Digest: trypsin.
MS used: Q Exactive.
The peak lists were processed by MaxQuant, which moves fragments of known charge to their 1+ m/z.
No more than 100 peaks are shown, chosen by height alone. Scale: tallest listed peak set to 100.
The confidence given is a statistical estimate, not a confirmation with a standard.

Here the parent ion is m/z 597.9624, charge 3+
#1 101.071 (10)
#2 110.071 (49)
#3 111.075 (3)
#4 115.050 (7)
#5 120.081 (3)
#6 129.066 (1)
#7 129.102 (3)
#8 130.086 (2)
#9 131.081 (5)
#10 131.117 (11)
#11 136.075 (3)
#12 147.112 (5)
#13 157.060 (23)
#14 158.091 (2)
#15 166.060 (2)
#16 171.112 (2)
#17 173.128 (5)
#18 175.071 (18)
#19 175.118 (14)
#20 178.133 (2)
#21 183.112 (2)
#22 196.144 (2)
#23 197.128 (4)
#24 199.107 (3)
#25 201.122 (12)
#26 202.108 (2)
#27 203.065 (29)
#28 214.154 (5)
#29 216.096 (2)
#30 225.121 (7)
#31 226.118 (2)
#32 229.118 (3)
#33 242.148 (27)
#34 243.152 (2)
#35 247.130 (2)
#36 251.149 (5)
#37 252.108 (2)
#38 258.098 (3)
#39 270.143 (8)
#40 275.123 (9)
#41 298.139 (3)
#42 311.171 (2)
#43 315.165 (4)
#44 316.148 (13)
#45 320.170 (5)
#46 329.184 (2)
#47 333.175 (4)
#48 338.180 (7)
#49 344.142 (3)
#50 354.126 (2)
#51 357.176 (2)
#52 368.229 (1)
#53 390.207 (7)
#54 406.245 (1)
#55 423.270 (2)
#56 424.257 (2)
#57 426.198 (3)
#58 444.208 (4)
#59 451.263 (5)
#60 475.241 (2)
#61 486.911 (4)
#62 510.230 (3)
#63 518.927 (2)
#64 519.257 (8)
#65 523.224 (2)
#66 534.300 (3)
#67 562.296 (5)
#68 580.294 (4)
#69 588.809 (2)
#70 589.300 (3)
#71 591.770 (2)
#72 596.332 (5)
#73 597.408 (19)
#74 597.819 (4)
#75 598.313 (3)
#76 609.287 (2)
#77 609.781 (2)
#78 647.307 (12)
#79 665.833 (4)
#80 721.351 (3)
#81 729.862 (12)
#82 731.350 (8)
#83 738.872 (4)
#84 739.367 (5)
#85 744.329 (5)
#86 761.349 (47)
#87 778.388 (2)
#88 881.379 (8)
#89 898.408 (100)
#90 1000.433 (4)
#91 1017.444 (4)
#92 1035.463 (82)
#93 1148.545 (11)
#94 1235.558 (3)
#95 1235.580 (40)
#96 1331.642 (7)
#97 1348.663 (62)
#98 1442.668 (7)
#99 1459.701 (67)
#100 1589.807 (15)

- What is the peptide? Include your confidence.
  SDLQLSIHHNEQSQR 0.99

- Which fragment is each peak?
  101.071 [immonium Q], 110.071 [immonium H], 111.075 [immonium H isotope], 158.091 [y1-NH3+], 173.128 [int LS-CO], 175.071 [a2+], 175.118 [y1+], 183.112 [int LS-H2O], 201.122 [int LS], 203.065 [b2+], 214.154 [int LQ-CO], 216.096 [int QS], 229.118 [int DL], 242.148 [int LQ], 243.152 [int LQ isotope], 247.130 [int HH-CO], 251.149 [int IH], 252.108 [int HN], 275.123 [int HH], 298.139 [b3-H2O+], 316.148 [b3+], 320.170 [int SIH-H2O], 338.180 [int SIH], 357.176 [int DLQ], 390.207 [y3+], 426.198 [b4-H2O+], 444.208 [b4+], 451.263 [int LSIH], 475.241 [int SIHH], 609.287 [y10-H2O++], 609.781 [y10-NH3++], 647.307 [y5+], 665.833 [y11-H2O++], 729.862 [y12-H2O++], 744.329 [y6-NH3+], 761.349 [y6+], 881.379 [y7-NH3+], 898.408 [y7+], 1035.463 [y8+], 1148.545 [y9+], 1235.580 [y10+], 1331.642 [y11-NH3+], 1348.663 [y11+], 1459.701 [y12-NH3+], 1589.807 [y13+]

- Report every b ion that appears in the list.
  b2, b3 and b4.